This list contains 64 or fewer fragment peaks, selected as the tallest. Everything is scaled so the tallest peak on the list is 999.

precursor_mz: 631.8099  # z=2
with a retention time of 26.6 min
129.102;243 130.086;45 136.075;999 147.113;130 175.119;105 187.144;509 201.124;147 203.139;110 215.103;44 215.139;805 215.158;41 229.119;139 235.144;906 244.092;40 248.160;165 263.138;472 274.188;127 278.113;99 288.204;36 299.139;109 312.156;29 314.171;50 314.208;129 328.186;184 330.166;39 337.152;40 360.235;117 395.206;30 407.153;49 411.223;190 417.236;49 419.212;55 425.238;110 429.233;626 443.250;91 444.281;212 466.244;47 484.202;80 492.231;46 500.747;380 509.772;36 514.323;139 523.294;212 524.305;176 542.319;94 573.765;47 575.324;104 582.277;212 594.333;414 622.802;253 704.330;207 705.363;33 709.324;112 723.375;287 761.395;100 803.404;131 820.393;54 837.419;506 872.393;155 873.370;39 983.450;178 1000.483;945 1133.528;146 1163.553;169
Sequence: VYYNEAYGRK
How sure: confident
Modified residues: none
Formula: C58H83N15O17
Calculated mass: 1261.6091 Da
Protein: Tubulin beta-1 chain (TUBB1, Q9H4B7)
Residues: 49-58
Fragment assignments:
y1-H2O 129.102
y1-NH3 130.086
immonium Y 136.075
y1 147.113
a2 235.144
int NE 244.092
b2 263.138
int YN 278.113
y3 360.235
int YNE 407.153
y7^2+ 419.212
y8-NH3^2+ 492.231
y8^2+ 500.747
y4 523.294
y9-NH3^2+ 573.765
y9^2+ 582.277
y5 594.333
p-H2O^2+ 622.802
y6-H2O 705.363
y6 723.375
y7-NH3 820.393
y7 837.419
y8-NH3 983.450
y8 1000.483
y9 1163.553

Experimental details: Sample source (organism): Homo sapiens. Fragmentation was done with HCD.